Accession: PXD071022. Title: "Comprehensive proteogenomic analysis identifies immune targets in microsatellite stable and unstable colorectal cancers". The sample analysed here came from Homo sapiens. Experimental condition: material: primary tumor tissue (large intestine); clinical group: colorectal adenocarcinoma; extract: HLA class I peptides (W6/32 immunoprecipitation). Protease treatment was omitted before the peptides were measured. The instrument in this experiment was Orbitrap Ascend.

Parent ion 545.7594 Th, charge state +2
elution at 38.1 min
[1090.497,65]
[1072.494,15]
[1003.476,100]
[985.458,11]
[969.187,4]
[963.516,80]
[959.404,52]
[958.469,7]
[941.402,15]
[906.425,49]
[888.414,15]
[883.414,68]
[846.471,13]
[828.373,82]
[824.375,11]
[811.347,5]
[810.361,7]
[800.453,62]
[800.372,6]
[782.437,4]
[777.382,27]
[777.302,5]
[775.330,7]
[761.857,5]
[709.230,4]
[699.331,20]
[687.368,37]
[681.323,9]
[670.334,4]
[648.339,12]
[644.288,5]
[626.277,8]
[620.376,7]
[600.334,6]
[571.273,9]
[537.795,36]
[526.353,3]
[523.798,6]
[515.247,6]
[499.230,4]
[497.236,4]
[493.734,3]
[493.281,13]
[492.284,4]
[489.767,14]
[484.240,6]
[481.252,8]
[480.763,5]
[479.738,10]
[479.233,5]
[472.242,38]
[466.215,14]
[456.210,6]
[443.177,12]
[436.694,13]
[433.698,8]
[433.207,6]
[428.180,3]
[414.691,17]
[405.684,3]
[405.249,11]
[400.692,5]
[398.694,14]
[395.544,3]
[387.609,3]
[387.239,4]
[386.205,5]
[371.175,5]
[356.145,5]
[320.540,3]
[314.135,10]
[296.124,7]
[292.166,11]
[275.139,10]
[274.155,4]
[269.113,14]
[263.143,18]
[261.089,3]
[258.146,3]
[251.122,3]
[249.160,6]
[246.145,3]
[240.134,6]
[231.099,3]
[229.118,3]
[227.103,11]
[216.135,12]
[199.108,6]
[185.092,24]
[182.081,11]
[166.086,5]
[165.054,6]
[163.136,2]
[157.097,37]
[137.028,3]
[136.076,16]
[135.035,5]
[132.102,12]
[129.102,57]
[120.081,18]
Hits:
#1 SPEEKQEML (0.99)
Modified residues: none
Elemental formula: C45H75N11O18S
Calculated mass: 1089.5012 Da
Error: +2.8 ppm
Share of listed intensity explained: 36%
Bonds covered: 8 of 8
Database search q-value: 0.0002
Taxon: Homo sapiens
Neutral mass: 1089.504 Da
Residues the ladder does not order: none
Peak annotations: 132.102 y1; 157.097 a2; 185.092 b2; 263.143 y2; 296.124 b3-H2O; 314.135 b3; 356.145 internal PEE; 386.205 internal EKQ; 405.684 b7-H2O++; 414.691 b7++; 443.177 b4; 484.240 internal PEEK; 493.734 y8-NH3++; 515.247 internal EEKQ; 571.273 b5; 648.339 y5; 681.323 b6-H2O; 699.331 b6; 777.382 y6; 810.361 b7-H2O; 811.347 b7-NH3; 828.373 b7; 888.414 y7-H2O; 906.425 y7; 941.402 b8-H2O; 985.458 y8-H2O; 1003.476 y8
Probable co-eluting peptide: KYISKPENL (2+), giving 246.145 y2; 292.166 b2; 405.249 b3; 472.242 y4; 492.284 b4; 600.334 y5; 620.376 b5; 687.368 y6; 800.453 y7; 846.471 b7; 963.516 y8